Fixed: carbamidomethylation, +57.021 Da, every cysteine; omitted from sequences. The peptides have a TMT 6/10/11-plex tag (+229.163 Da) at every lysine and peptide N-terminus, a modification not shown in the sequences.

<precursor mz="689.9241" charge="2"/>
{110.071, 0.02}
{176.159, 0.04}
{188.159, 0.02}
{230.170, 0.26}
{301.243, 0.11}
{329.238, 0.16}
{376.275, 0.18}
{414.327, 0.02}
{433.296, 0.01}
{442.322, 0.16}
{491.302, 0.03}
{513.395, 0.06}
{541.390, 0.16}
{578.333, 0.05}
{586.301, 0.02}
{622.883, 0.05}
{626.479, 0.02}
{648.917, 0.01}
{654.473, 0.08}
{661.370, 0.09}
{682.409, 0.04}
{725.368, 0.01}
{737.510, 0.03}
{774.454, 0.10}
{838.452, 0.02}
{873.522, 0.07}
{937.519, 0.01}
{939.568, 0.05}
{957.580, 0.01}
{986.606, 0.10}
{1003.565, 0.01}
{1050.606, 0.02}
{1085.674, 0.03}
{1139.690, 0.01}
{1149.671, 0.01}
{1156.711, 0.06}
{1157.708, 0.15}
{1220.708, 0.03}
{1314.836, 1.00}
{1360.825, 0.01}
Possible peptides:
  VVLYPSDK, 50%
  VLVYPSDK, 45%
Observed mass: 1377.834 Da
What each peak is for the first candidate: whole tag at 230.170 | a(1) at 301.243 | b(1) at 329.238 | y(1) at 376.275 | y(2) at 491.302 | a(3) at 513.395 | b(3) at 541.390 | y(3) at 578.333 | y(5) at 838.452 | b(7) at 1003.565 | y(7) at 1050.606

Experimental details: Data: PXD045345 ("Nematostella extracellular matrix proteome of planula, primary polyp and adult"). The sample derives from Nematostella vectensis. Conditions of this sample: material: decellularized mesoglea (extracellular matrix). The proteins had been digested by trypsin. Note that the instrument was Q Exactive.